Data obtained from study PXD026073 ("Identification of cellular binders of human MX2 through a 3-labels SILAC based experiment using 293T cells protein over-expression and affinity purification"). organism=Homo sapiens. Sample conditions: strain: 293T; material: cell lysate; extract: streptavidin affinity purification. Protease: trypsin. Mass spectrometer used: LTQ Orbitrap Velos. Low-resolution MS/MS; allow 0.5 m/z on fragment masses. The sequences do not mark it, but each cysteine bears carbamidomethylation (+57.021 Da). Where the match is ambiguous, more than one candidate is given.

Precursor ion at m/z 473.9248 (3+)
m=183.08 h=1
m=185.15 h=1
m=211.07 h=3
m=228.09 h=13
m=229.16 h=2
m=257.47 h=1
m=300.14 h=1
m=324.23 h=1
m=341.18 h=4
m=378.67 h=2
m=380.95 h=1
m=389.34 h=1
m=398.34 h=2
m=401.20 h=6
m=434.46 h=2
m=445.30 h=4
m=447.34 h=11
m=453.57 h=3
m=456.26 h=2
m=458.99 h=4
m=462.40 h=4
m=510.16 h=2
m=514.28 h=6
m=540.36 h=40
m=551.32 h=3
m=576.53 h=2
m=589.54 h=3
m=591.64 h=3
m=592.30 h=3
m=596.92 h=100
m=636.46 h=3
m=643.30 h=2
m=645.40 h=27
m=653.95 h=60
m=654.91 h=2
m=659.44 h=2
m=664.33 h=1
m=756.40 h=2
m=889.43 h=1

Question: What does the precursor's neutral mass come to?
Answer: By the relation M = (m/z − 1.00728) × 3, M is 1418.753 Da.

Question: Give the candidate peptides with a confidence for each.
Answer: INLWHLEITDR(+10)
Probability correct: 99%

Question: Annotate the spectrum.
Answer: 596.92 (y9^2), 653.95 (y10^2), 540.36 (y8^2), 228.09 (b2), 447.34 (y7^2), 514.28 (y4), 401.20 (y3), 341.18 (b3), 211.07 (b2-NH3), 643.30 (y5), 756.40 (y6), 664.33 (b5)

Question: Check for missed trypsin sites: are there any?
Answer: No site was missed.

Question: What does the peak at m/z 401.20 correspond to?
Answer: The peak at m/z 401.20 belongs to y3, i.e. the last 3 residues (TDR), charge 1+.

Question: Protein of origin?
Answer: Serine/threonine-protein phosphatase 2A 55 kDa regulatory subunit B alpha isoform (PPP2R2A, P63151), residues 200 to 210; the same sequence is also encoded elsewhere (other genes: 1).

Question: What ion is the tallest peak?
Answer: Assignment for m/z 596.92: y9^2, i.e. the last 9 residues (LWHLEITDR), charge 2+.